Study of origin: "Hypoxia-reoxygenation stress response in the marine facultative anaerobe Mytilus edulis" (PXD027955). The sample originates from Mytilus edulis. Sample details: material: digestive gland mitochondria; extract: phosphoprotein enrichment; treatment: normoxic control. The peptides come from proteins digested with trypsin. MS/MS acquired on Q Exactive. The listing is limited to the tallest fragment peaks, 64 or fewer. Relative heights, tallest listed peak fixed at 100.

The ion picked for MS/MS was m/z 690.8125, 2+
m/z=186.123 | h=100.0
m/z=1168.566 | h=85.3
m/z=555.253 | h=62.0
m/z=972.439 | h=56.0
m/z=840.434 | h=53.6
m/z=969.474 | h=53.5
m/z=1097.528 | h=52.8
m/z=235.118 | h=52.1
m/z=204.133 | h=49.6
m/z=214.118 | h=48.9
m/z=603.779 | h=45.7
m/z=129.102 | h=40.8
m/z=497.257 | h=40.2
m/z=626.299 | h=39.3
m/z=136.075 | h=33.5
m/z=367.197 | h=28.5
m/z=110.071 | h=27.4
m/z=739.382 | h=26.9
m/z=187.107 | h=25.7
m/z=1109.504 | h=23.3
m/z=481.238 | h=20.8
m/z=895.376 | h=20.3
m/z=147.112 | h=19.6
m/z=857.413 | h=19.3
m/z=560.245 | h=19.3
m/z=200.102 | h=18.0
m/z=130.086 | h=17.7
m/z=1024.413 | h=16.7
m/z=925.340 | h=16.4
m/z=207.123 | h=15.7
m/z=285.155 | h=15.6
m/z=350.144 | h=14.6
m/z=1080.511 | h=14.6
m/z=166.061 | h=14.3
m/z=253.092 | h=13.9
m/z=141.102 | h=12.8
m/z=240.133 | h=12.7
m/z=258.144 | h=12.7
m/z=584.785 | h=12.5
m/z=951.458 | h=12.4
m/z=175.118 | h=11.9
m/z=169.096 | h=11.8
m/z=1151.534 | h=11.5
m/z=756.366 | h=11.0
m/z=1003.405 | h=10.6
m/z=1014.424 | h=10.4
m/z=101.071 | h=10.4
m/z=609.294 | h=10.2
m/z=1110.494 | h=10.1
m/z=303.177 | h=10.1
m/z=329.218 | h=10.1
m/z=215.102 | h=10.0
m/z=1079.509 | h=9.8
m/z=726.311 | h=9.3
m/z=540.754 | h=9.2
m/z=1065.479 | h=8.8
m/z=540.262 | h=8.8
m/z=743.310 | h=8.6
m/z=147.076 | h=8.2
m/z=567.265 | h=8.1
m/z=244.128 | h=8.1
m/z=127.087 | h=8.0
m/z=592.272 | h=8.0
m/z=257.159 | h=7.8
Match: SSPHDTFQNYGK - near certain
Molecular formula: C60H85N17O21 | Calculated mass: 1379.6106 Da | Intensity explained: 44% | Neutral mass: 1379.610 Da
Peak labels: Imm-Q at 101.07, Imm-H at 110.07, y1-H2O at 129.10, y1-NH3 at 130.09, Imm-Y at 136.08, a2 at 147.08, y1 at 147.11, y2-H2O at 186.12, y2-NH3 at 187.11, y2 at 204.13, a3 at 244.13, int. PHD at 350.14, y3 at 367.20, y4 at 481.24, y9(2+) at 555.25, y5-NH3 at 592.27, y10(2+) at 603.78, y5 at 609.29, y6 at 756.37, y7 at 857.41, y8 at 972.44, b9 at 1014.42, y9 at 1109.50
Probable second peptide in the scan: NVAQETLEGHQR (2+, m/z 691.34): y1 at 175.12, b2 at 214.12, b3 at 285.16, y2 at 303.18, y4 at 497.26, y5 at 626.30, y6 at 739.38, y7 at 840.43, y8 at 969.47, b10 at 1079.51, y9 at 1097.53, y10 at 1168.57